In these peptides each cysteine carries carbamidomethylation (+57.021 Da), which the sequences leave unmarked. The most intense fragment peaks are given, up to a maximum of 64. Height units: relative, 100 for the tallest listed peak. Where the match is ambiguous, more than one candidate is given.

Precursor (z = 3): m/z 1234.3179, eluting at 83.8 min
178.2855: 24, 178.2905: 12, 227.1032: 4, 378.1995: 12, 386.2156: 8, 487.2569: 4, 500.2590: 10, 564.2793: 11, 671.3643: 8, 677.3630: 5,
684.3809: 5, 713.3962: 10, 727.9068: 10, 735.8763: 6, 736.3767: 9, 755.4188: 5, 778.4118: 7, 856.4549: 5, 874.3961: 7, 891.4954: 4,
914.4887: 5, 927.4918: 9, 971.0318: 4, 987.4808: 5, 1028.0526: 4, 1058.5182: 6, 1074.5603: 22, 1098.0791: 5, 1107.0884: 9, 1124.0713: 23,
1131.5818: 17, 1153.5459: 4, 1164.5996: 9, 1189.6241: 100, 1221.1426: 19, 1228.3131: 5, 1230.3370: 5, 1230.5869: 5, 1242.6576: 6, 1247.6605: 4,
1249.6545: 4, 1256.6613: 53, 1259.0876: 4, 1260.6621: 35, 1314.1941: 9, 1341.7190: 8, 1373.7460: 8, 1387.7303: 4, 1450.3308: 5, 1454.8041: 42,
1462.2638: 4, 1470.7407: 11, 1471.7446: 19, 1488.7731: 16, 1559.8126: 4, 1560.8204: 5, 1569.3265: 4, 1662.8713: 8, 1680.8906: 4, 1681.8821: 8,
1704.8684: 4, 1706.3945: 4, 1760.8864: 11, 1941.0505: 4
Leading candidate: KASQNAIE(me)AFGPLLPEFLGGSADLAPSNLTLWSGSK
Estimated confidence: 0.90
Mods: methylation on E8; Formula: C168H262N42O52; Monoisotopic mass: 3699.9148 Da; Mass error: +4.6 ppm; Share of listed intensity explained: 80%; Bonds covered: 21 of 35; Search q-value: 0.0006; Protein: Transketolase 1 (tktA, P27302); Observed mass: 3699.932 Da; Stretches of unproven order: K1-I7, P12-L13, P15-E16, P26-N28, S33-K36
Peak assignments: {"227.1032": "int(PE)", "378.1995": "y4", "487.2569": "int(LPEF)", "564.2793": "y5", "671.3643": "b13²⁺", "677.3630": "y6", "713.3962": "b7", "727.9068": "b14²⁺", "736.3767": "y14-NH3²⁺", "778.4118": "y7", "856.4549": "b8", "891.4954": "y8", "914.4887": "b17²⁺", "927.4918": "b9", "971.0318": "b18²⁺", "1028.0526": "b20²⁺", "1074.5603": "b10", "1098.0791": "b22-H2O²⁺", "1107.0884": "b22²⁺", "1124.0713": "y22²⁺", "1131.5818": "b11", "1164.5996": "b23²⁺", "1189.6241": "y11", "1221.1426": "b24²⁺", "1228.3131": "p-H2O³⁺", "1242.6576": "y12-H2O", "1247.6605": "b25-H2O²⁺", "1256.6613": "b25²⁺", "1260.6621": "y12", "1314.1941": "y26²⁺", "1341.7190": "b13", "1373.7460": "y13", "1387.7303": "y27²⁺", "1454.8041": "b14", "1462.2638": "b29²⁺", "1471.7446": "y14-NH3", "1488.7731": "y14", "1559.8126": "y15", "1560.8204": "b31-NH3²⁺", "1569.3265": "b31²⁺", "1680.8906": "b16", "1681.8821": "b16 isotope", "1760.8864": "y18", "1941.0505": "b18"}

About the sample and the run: Source species: Escherichia coli. Enzyme: trypsin. Instrument: Orbitrap Fusion Lumos, HCD.